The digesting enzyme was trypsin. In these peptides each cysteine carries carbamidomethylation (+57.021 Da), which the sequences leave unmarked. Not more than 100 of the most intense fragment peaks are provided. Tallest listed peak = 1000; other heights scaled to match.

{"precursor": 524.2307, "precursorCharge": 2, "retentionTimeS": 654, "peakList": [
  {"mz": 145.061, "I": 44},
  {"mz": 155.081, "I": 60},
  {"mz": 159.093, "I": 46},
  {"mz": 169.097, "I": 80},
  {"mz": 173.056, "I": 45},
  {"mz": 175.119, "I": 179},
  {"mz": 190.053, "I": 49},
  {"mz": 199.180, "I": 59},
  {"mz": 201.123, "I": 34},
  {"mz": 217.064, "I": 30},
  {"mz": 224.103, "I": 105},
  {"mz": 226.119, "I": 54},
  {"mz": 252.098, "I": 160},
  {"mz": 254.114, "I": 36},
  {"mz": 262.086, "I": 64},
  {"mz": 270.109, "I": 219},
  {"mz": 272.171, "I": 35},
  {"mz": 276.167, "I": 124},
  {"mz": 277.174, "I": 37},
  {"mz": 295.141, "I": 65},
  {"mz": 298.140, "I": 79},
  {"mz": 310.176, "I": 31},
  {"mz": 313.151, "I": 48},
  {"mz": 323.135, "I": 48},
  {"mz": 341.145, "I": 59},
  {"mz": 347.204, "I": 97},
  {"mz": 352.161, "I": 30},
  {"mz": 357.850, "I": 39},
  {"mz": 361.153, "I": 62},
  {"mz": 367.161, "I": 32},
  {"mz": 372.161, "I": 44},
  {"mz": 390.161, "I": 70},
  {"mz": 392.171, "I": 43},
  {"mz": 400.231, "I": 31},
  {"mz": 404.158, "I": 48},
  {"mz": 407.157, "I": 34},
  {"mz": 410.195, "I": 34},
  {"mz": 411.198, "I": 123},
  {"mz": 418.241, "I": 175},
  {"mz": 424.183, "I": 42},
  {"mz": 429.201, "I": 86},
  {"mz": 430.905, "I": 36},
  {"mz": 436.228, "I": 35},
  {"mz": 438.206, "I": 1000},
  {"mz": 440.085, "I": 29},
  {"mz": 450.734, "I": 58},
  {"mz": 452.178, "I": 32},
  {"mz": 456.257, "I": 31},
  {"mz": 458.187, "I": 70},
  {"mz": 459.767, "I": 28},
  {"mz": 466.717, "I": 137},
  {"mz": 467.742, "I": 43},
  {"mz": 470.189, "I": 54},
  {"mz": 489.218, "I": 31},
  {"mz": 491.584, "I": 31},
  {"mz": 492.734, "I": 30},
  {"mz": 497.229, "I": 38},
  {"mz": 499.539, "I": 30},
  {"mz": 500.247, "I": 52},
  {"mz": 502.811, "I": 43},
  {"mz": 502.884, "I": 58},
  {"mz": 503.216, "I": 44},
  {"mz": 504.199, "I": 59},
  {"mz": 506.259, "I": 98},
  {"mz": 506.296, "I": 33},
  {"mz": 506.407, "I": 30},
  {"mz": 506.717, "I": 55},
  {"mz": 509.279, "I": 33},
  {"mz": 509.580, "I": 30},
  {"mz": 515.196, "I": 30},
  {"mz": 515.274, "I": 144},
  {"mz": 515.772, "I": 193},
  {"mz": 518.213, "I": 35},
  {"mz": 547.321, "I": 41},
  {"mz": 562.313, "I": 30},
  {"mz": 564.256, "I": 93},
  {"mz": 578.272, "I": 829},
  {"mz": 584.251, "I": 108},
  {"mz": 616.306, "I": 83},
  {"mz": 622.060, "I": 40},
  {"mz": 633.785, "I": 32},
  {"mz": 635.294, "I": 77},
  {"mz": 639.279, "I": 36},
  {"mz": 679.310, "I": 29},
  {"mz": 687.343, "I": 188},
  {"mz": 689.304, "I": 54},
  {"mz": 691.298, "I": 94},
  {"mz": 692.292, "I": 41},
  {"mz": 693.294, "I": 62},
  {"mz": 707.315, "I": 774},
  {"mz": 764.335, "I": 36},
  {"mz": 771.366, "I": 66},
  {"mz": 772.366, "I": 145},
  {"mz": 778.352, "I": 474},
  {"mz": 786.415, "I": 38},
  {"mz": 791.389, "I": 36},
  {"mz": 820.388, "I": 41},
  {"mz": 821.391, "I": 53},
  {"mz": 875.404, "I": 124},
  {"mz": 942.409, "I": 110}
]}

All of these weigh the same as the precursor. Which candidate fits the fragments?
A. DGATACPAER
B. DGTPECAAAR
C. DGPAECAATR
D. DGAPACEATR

Answer: C (DGPAECAATR). b and y ions matched to peaks: 6 for A, 5 for B, 14 for C and 9 for D.

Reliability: firm
Marked peaks:
| m/z | ion |
|---|---|
| 438.206 | y8^2 |
| 578.272 | y5 |
| 707.315 | y6 |
| 778.352 | y7 |
| 270.109 | b3 |
| 175.119 | y1 |
| 418.241 | y4 |
| 252.098 | b3-H2O |
| 466.717 | y9^2 |
| 276.167 | y2 |
| 875.404 | y8 |
| 347.204 | y3 |
| 429.201 | y8-H2O^2 |
| 169.097 | int. PA |
| 298.140 | int. PAE |
| 155.081 | int. GP |
| 341.145 | b4 |
| 226.119 | int. GPA |
| 689.304 | y6-H2O |
| 470.189 | b5 |
| 323.135 | b4-H2O |
| 404.158 | int. CAAT |
| 313.151 | a4 |
| 173.056 | b2 |
| 145.061 | a2 |
| 452.178 | b5-H2O |
| 400.231 | y4-H2O |